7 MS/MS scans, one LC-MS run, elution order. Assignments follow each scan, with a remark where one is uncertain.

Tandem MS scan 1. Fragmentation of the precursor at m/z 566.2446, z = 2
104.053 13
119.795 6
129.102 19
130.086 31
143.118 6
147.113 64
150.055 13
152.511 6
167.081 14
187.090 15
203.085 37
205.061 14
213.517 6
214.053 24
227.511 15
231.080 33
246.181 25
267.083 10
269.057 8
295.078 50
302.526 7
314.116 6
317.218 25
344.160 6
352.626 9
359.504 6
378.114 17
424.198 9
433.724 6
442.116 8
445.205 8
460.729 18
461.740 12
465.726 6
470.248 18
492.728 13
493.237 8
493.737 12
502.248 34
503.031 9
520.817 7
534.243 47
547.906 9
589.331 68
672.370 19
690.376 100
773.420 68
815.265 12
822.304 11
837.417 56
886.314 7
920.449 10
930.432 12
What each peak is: no ion series assigned
Sequence: unidentified

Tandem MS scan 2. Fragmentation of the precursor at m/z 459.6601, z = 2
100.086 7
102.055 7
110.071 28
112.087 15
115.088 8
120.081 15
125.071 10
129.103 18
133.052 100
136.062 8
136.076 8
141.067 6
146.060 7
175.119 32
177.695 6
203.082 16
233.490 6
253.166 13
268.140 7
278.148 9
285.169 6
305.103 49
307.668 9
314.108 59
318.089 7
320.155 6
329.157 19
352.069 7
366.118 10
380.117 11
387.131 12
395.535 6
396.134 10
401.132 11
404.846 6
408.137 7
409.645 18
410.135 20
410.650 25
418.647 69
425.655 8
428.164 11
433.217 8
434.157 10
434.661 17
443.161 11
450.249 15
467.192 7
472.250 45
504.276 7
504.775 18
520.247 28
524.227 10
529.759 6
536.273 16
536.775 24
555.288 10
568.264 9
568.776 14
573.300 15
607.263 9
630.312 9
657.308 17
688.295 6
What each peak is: no ion series assigned
Sequence: none found

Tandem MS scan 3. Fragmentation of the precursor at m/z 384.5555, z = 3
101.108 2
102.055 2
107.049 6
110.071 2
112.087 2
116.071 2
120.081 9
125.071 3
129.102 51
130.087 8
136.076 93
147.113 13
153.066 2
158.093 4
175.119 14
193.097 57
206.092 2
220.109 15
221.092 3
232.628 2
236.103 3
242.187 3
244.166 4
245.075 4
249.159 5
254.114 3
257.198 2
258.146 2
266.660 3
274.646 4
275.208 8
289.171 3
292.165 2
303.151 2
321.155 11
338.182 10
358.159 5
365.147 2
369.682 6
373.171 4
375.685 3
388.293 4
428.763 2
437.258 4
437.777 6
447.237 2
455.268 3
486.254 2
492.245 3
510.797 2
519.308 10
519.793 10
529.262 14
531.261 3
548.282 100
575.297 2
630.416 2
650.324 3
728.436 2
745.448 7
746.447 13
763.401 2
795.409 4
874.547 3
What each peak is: no ion series assigned
Sequence: not identified

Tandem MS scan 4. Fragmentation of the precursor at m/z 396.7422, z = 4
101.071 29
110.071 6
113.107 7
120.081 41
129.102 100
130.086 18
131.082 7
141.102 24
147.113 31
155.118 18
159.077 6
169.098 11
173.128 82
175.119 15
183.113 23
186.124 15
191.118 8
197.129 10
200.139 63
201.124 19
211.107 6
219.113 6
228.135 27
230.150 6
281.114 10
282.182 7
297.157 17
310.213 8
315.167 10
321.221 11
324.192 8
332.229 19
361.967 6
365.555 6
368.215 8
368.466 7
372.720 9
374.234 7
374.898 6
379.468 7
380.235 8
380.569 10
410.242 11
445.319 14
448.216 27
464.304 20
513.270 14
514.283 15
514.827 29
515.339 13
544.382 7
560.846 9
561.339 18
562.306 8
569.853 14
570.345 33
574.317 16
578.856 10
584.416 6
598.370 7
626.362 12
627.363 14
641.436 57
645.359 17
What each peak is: no ion series assigned
Sequence: unknown

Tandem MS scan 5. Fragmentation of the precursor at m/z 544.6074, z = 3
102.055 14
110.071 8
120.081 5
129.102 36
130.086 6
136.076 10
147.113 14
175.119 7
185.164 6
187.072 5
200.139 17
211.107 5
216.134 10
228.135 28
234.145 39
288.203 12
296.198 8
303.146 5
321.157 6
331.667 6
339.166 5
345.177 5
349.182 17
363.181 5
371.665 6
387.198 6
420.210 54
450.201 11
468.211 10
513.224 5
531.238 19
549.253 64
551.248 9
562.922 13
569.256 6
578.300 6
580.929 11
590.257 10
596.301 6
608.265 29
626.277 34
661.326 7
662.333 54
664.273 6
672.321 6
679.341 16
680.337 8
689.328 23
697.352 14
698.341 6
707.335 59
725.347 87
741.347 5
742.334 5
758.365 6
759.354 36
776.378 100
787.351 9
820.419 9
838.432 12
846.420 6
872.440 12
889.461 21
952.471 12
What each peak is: no ion series assigned
Sequence: unassigned

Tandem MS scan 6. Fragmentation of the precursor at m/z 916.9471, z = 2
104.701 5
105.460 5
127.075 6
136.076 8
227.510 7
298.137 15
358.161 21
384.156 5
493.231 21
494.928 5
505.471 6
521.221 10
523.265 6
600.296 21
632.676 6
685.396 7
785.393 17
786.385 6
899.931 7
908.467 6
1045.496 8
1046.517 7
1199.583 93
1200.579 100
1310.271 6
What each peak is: no ion series assigned
Sequence: unidentified

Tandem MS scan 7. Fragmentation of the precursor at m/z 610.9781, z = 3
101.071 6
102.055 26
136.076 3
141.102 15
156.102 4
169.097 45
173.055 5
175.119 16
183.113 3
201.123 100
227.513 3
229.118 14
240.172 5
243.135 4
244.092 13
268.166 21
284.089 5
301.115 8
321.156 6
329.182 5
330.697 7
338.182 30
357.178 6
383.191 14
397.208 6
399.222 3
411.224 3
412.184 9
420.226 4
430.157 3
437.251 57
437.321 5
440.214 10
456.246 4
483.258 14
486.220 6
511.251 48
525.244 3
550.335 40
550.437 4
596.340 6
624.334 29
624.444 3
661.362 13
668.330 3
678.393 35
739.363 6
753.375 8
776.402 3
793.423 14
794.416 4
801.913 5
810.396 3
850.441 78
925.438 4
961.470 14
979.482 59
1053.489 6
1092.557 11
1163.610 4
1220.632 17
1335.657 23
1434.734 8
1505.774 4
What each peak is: no ion series assigned
Sequence: unidentified

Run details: The sample originates from Saccharomyces cerevisiae. Sample conditions: material: mitochondria. Proteins were cut into peptides with trypsin. Data were collected on Orbitrap Exploris 480.